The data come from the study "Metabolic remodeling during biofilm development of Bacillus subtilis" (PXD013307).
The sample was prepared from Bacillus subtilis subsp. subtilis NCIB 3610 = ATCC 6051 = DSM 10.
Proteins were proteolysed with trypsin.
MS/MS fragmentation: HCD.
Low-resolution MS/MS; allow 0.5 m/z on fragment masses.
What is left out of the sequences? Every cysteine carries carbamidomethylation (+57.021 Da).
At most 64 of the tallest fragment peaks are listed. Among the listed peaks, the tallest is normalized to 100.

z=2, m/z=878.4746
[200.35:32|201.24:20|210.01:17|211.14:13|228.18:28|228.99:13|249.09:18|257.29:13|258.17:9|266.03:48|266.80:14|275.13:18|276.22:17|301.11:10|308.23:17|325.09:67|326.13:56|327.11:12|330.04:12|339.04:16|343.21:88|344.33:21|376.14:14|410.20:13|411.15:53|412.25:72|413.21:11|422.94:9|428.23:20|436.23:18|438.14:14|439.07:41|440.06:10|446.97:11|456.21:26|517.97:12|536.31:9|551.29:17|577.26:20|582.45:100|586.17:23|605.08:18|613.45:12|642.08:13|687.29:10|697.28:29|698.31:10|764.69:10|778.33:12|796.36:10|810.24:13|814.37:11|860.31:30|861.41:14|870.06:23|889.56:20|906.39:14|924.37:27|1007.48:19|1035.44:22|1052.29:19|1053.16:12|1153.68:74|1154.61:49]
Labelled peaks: 582.45 y5 | 343.21 b3 | 1153.68 y10 | 412.25 y3 | 325.09 b3-H2O | 1154.61 y10 M+1 | 200.35 a2 | 697.28 y6 | 228.18 b2 | 456.21 b4 | 428.23 a4 | 275.13 y2 | 257.29 y2-H2O | 814.37 b7-H2O or y14^2+ | 413.21 y3 M+1 | 687.29 b6-NH3 | 698.31 y6 M+1
Best match: QVDIFTQNIDGLHKK
Chance of being right: 99%
Mods: none
Molecular formula: C78H126N22O24
Calculated monoisotopic mass: 1754.9315 Da
Precursor mass error: +1.8 ppm
Cleavages seen: 8 of 14
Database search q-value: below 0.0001
Order not fixed by the main ion series: Q1-V2, T6-I9, G11-L12